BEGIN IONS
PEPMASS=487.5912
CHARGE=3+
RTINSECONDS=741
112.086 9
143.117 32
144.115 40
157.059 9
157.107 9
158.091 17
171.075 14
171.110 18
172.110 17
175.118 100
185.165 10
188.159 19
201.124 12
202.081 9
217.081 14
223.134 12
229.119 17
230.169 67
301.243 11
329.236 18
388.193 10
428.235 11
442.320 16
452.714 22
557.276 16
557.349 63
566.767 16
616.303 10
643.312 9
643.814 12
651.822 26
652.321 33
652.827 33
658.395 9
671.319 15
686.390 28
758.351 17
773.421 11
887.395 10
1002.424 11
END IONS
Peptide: [+229.1629]-VLDESNENRR, probability 99%
Mods: a TMT 6/10/11-plex tag on the N-terminus | Chemical formula: C56[13C]4H102N19[15N]O22 | Monoisotopic mass: 1459.7582 Da | Share of listed intensity explained: 66% | Bond coverage: 7 of 9
Fragment ions:
175.118: y1
223.134: y3^2
388.193: y6^2
452.714: y7^2
566.767: y9^2
329.236: b1
442.320: b2
557.349: b3
686.390: b4
773.421: b5
157.107: y1-H2O
158.091: y1-NH3
428.235: y3-NH3
557.276: y4-NH3
671.319: y5-NH3
758.351: y6-NH3
887.395: y7-NH3
1002.424: y8-NH3
301.243: a1
658.395: a4
201.124: internal LD-CO
202.081: internal SN
217.081: internal ES
229.119: internal LD
112.086: imm(R-NH3)
230.169: intact tag

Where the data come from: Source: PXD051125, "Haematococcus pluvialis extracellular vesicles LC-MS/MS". The proteins underwent trypsin digestion.